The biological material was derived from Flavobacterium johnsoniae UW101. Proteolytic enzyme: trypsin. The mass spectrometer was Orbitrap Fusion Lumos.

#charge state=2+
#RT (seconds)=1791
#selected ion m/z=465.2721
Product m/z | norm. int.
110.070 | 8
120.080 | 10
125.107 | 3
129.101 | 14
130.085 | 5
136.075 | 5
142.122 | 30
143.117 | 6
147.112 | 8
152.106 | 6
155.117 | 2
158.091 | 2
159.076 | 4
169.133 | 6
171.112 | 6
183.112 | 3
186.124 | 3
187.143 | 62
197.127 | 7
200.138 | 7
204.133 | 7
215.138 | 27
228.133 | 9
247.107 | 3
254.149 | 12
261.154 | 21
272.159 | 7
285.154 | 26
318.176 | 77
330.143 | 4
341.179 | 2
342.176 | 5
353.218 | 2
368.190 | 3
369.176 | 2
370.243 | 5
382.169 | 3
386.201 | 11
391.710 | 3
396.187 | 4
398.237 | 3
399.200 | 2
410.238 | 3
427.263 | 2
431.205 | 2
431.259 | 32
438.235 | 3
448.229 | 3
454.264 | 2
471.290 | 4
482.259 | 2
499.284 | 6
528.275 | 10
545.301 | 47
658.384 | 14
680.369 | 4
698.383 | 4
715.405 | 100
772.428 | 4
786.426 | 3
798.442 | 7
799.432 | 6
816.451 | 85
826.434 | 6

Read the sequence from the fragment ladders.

For precursor m/z 465.2721 and charge 2+: neutral mass 928.530 Da.

y ions, from the C-terminus, starting at water plus a proton (19.018):
y1 147.112: +128.094 = K
y2 204.133: +57.021 = G
y3 261.154: +57.021 = G
y4 318.176: +57.022 = G
y5 431.259: +113.083 = L/I
y6 545.301: +114.042 = N
y7 658.384: +113.083 = L/I
y8 715.405: +57.021 = G
y9 816.451: +101.046 = T
Subtracting the last y ion from MH+: 113.09 = L/I

The b-ion series, read from the N-terminus, with a start of 1.007 (one proton):
b2 215.138: +214.131 = possibly L/I + T (order not shown)
b3 272.159: +57.021 = G
b5 499.284: +227.125 = possibly A + R, or L/I + N, or Q + V (order not shown)

ITGLNIGGGK is the matched peptide, and its calculated mass is 928.534 Da. The mass differences alone cannot distinguish L from I.

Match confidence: firm, 99%
What each peak is:
147.11	y(1)+
204.13	y(2)+
261.15	y(3)+
318.18	y(4)+
431.26	y(5)+
545.30	y(6)+
658.38	y(7)+
715.41	y(8)+
816.45	y(9)+
215.14	b(2)+
272.16	b(3)+
499.28	b(5)+
129.10	y(1)-H2O+
130.09	y(1)-NH3+
186.12	y(2)-H2O+
528.28	y(6)-NH3+
698.38	y(8)-NH3+
798.44	y(9)-H2O+
799.43	y(9)-NH3+
197.13	b(2)-H2O+
254.15	b(3)-H2O+
482.26	b(5)-NH3+
187.14	a(2)+
471.29	a(5)+
143.12	int. GL-CO
159.08	int. TG
171.11	int. GL
200.14	int. LN-CO
228.13	int. LN
285.15	int. GLN
342.18	int. NIGG
386.20	int. TGLN
398.24	int. GLNI